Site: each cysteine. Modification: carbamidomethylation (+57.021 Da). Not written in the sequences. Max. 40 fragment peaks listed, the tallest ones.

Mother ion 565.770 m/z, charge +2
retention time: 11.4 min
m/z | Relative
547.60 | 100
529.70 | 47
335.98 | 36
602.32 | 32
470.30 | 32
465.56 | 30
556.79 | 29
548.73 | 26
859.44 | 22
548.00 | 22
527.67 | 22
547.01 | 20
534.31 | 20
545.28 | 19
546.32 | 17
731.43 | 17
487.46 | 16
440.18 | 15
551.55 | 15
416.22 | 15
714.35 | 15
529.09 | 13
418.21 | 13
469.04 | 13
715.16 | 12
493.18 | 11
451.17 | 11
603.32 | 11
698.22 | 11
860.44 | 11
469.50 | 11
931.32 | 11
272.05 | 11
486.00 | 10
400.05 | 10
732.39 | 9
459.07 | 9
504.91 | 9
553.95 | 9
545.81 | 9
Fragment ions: [(416.22, "y4"), (545.28, "y5 +E"), (602.32, "y6 +G"), (731.43, "y7 +E"), (859.44, "y8 +Q"), (465.56, "y9 2+ +A"), (272.05, "b3 +AEA"), (400.05, "b4 +Q"), (529.09, "b5 +E"), (714.35, "y7-NH3"), (698.22, "b7-NH3"), (556.79, "prec-H2O 2+"), (603.32, "y6 M+1"), (732.39, "y7 M+1"), (860.44, "y8 M+1")]
What it could be:
1. AEAQEGEPTAK - firm, 99%
PTMs: none | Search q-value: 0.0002 | Protein match: Peptidyl-prolyl cis-trans isomerase E (Ppie, Q9QZH3) | Residues: 124-134 | Measured neutral mass: 1129.525 Da | Residues whose order the peaks leave open: A1-E2, P8-K11

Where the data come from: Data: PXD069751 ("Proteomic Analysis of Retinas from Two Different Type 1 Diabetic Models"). organism=Mus musculus. The sample: material: retina. Digestion was done with trypsin. Fragment spectra were generated by CID and measured on Orbitrap Eclipse. Fragments were measured at unit resolution, so match them within 0.5 m/z.